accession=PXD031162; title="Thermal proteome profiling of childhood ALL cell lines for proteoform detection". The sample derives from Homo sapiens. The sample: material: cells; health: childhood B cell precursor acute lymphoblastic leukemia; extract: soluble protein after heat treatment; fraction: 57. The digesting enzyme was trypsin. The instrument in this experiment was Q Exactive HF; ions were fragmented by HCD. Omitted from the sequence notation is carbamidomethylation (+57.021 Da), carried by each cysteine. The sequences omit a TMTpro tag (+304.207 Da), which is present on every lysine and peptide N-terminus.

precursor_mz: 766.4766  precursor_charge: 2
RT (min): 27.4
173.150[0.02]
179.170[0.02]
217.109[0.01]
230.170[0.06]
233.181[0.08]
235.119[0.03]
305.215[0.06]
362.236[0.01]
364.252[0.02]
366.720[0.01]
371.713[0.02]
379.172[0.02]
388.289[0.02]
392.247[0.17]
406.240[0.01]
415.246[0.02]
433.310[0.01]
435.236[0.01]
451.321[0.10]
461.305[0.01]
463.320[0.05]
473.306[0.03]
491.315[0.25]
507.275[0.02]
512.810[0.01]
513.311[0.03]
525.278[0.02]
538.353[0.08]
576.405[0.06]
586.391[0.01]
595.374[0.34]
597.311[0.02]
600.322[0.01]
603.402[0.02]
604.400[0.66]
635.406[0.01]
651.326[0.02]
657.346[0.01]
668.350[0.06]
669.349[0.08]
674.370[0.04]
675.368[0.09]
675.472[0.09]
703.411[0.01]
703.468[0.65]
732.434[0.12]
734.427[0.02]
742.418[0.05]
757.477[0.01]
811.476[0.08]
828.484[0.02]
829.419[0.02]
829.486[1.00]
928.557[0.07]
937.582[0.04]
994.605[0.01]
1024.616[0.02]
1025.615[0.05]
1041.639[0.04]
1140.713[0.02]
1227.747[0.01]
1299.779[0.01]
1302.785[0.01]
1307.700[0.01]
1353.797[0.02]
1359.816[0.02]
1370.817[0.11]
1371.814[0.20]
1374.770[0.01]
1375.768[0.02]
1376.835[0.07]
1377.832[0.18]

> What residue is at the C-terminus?
The residue is lysine (K).

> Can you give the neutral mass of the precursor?
It is 1530.939 Da, since (m/z − 1.00728) × 2 gives that value.

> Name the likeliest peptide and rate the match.
SVLVPHGSK, 99%

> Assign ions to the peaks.
235.119: internal PH, 305.215: cleaved tag, 364.252: a1, 366.720: y4^2, 379.172: internal PHGS, 392.247: b1, 406.240: y5-H2O^2, 415.246: y5^2, 433.310: y1-H2O, 451.321: y1, 463.320: a2, 473.306: b2-H2O, 491.315: b2, 512.810: y7-NH3^2, 538.353: y2, 576.405: a3, 586.391: b3-H2O, 595.374: y3, 604.400: b3, 675.472: a4, 703.468: b4, 732.434: y4, 757.477: prec-H2O^2, 811.476: y5-H2O, 829.486: y5, 928.557: y6, 937.582: b6, 994.605: b7, 1024.616: y7-NH3, 1041.639: y7, 1140.713: y8

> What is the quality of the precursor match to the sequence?
We calculate m/z 766.4762, so the error is +0.5 ppm.